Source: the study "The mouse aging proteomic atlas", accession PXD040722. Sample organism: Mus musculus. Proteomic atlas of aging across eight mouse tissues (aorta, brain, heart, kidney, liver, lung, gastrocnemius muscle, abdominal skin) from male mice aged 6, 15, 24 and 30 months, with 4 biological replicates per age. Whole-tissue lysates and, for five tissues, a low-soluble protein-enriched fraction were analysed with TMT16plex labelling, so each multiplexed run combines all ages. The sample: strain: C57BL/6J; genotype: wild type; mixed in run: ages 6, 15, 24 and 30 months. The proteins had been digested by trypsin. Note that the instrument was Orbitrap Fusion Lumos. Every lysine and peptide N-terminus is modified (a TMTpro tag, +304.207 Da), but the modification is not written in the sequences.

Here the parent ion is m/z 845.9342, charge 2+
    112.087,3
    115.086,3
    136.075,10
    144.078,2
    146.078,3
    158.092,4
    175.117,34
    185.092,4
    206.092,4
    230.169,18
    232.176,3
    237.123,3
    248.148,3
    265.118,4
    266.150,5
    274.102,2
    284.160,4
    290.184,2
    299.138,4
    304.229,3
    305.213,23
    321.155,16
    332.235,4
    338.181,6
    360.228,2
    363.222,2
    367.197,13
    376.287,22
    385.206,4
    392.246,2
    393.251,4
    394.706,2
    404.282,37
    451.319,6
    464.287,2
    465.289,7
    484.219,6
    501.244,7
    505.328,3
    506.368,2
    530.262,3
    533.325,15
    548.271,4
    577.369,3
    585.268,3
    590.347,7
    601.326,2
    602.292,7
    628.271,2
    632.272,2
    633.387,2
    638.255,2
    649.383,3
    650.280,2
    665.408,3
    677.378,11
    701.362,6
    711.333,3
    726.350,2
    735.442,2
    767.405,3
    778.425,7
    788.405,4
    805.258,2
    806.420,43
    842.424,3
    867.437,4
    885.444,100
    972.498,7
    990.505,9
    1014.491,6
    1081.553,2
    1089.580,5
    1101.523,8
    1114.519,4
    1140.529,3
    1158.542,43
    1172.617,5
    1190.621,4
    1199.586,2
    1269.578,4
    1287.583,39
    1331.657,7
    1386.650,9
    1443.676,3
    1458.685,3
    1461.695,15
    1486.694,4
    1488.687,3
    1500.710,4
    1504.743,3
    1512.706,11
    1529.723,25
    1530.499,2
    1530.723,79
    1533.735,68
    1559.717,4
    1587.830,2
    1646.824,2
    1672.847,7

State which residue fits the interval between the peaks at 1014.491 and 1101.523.
Observed difference: 87.032. Matching residue: serine (S). Residue mass: 87.032.

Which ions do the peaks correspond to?
ion	m/z
y1+ +R	175.12
y2+ +Y	338.18
y3+ +Y	501.24
y4+ +T	602.29
y5+ +V	701.36
y7+ +PS	885.44
y8+ +E	1014.49
y9+ +S	1101.52
y10+ +G	1158.54
y11+ +E	1287.58
b1+ +V	404.28
b2+ +E	533.33
b3+ +G	590.35
b4+ +S	677.38
b5+ +E	806.42
b7+ +PS	990.51
b8+ +V	1089.58
b9+ +T	1190.62
y1-NH3+	158.09
y2-NH3+	321.16
y3-NH3+	484.22
y4-NH3+	585.27
y7-H2O+	867.44
y10-H2O+	1140.53
y11-H2O+	1269.58
b7-H2O+	972.50
b9-H2O+	1172.62
a1+	376.29
a2+	505.33
a4+	649.38
a5+	778.43
int. PS	185.09
int. TY-CO	237.12
int. TY	265.12
int. PSV-H2O	266.15
int. EGS	274.10
int. PSV	284.16
int. PSVT	385.21
int. PSVTY	548.27
int. PSVTYY	711.33
immonium R-NH3	112.09
immonium Y	136.08
tag ion	305.21

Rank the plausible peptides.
{"VEGSEPSVTYYR": 0.99}

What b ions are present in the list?
b1, b2, b3, b4, b5, b7, b8 and b9.

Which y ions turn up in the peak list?
y1, y2, y3, y4, y5, y7, y8, y9, y10 and y11.